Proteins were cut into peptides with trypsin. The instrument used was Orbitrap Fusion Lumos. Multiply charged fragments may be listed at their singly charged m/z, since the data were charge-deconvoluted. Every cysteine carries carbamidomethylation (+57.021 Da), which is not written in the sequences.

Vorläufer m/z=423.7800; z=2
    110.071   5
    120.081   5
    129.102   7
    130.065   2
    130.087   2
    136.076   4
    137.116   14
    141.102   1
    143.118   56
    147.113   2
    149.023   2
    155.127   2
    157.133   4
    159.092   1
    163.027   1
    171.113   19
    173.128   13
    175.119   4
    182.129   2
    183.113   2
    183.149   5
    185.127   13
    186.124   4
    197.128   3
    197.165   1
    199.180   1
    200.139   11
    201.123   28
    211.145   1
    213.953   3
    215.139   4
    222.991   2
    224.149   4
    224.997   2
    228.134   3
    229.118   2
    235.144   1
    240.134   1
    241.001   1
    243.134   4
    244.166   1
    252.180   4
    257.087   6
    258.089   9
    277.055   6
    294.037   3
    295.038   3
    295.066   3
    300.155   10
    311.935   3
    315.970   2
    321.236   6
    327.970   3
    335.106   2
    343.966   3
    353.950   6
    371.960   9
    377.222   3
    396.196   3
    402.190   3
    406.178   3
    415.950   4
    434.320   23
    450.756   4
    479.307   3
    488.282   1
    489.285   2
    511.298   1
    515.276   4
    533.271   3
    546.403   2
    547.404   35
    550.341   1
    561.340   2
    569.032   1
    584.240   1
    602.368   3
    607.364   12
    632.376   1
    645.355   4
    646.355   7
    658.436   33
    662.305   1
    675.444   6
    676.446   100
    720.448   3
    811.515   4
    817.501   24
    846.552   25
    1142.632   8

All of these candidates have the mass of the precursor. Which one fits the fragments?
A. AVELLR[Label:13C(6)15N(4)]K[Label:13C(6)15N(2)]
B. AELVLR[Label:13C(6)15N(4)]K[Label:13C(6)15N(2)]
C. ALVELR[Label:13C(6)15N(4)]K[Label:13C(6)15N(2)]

Answer: A
Count of matched b and y ions: 7 for A, 3 for B and 4 for C.

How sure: 0.95
Marked peaks: 137.12 is y1-H2O, 143.12 is a2, 155.13 is y1, 171.11 is b2, 201.12 is int VE-CO, 215.14 is int EL-CO, 229.12 is int VE, 243.13 is int EL, 300.16 is b3, 321.24 is y2, 434.32 is y3, 547.40 is y4, 658.44 is y5-H2O, 676.45 is y5, 846.55 is precursor